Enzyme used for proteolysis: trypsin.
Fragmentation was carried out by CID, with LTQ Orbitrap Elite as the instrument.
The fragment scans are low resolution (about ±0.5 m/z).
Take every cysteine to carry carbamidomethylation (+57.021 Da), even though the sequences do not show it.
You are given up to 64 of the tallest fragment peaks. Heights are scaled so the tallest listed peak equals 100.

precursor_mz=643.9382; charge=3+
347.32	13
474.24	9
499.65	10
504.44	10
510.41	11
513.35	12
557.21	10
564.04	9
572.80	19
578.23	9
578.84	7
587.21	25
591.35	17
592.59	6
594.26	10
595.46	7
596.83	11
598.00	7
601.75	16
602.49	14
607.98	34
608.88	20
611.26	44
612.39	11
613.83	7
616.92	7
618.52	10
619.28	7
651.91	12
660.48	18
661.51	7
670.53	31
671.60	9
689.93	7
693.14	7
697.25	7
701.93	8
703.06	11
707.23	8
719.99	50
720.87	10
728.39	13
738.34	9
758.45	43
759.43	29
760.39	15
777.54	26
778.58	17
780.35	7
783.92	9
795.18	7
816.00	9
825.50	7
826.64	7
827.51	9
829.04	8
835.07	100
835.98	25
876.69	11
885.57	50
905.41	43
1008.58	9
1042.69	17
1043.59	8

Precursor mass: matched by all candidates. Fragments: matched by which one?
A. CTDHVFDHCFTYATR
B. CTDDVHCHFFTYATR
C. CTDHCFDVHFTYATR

The answer is B. Ion types: b and y; matched: 11 for A, 18 for B and 10 for C.

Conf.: 99%
Interpreted peaks: 835.07 is y13(2+); 885.57 is y14(2+); 719.99 is y11(2+); 611.26 is y5; 758.45 is y6; 905.41 is y7; 670.53 is y10(2+); 777.54 is y12(2+); 660.48 is b10(2+); 591.35 is b5; 1042.69 is y8; 347.32 is y3; 728.39 is b6; 510.41 is y4; 612.39 is y5 isotope; 504.44 is b8-H2O(2+); 474.24 is b4-H2O; 1043.59 is y8 isotope; 701.93 is b11-H2O(2+)